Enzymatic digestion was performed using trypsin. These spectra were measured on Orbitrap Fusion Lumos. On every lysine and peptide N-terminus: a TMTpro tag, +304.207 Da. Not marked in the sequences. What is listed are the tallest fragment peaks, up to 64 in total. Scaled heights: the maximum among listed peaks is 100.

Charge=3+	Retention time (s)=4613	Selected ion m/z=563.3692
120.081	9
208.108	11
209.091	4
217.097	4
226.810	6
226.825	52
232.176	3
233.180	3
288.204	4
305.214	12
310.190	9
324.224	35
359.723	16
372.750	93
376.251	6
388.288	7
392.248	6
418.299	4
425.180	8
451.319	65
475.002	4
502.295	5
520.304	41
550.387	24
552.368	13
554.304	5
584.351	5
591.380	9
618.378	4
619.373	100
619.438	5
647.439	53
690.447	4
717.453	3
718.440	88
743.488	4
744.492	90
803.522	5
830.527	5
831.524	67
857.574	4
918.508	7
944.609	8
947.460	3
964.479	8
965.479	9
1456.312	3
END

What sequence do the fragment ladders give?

Precursor (3+) at m/z 563.3692: neutral mass 1687.086 Da.

With water plus a proton (19.018) as the starting point, the y ladder from the C-terminus reads:
y1 451.319: +432.301 = K(+304.21)
y2 550.387: +99.068 = V
y3 647.439: +97.052 = P
y4 744.492: +97.053 = P
y5 857.574: +113.082 = L/I
Last y ion to MH+: 830.52 = a gap that this step does not resolve

The b series goes from the N-terminus, and its starting value is a proton (1.007):
b1 392.248: +391.241 = S with the terminal +304.21
b2 520.304: +128.056 = Q
b3 619.373: +99.069 = V
b4 718.440: +99.067 = V
b5 831.524: +113.084 = L/I
b6 944.609: +113.085 = L/I

The matching peptide is SQVVLLPPVK; 1687.089 Da is its calculated mass. The steps do not tell L from I, so the letters chosen there are not shown by the ladders.

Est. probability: 0.99
Peaks accounted for:
| m/z | ion |
|---|---|
| 305.214 | intact tag |
| 324.224 | y3++ |
| 372.750 | y4++ |
| 392.248 | b1 |
| 451.319 | y1 |
| 502.295 | b2-H2O |
| 520.304 | b2 |
| 550.387 | y2 |
| 591.380 | a3 |
| 619.373 | b3 |
| 647.439 | y3 |
| 690.447 | a4 |
| 718.440 | b4 |
| 744.492 | y4 |
| 831.524 | b5 |
| 857.574 | y5 |
| 944.609 | b6 |